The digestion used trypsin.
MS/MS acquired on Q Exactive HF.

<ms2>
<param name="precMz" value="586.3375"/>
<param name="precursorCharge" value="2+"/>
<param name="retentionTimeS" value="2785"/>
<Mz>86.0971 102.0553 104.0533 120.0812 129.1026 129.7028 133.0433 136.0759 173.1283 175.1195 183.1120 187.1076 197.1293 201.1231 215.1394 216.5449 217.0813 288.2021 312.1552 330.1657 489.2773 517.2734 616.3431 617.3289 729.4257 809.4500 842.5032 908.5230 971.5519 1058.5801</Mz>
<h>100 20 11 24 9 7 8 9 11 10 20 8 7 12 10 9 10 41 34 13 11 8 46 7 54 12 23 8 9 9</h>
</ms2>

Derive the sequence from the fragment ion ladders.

The 2+ precursor ion, m/z 586.3375, has neutral mass 1170.660 Da.

Beginning at water plus a proton (19.018), read the y ions from the C-terminus:
y1 175.1195: +156.1017 = R
y2 288.2021: +113.0826 = L/I
y4 517.2734: +229.0713 = possibly D + N (order not shown)
y5 616.3431: +99.0697 = V
y6 729.4257: +113.0826 = L/I
y7 842.5032: +113.0775 = L/I
y8 971.5519: +129.0487 = E
y9 1058.5801: +87.0282 = S
Last y ion to whole peptide (MH+): 113.09 = L/I

b ladder, starting at 1.007 for a proton, read from the N-terminus:
b2 201.1231: +200.1158 = possibly L/I + S, or T + V (order not shown)
b3 330.1657: +129.0426 = E

These singly charged ions give only part of the sequence: LSELLV<gap 229.0713>LR. Any L could be I.

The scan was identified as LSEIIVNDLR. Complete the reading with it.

229.0713 Da is ND, whose residues add up to 229.070.
Peptide mass: 1170.661 Da (calculated).

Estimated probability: 99%
Fragment assignments: imm L/I (86.0971); imm E (102.0553); a2 (173.1283); y1 (175.1195); b2-H2O (183.1120); b2 (201.1231); int SE (217.0813); y2 (288.2021); b3-H2O (312.1552); b3 (330.1657); y4 (517.2734); y5 (616.3431); y6 (729.4257); y7 (842.5032); y8 (971.5519); y9 (1058.5801)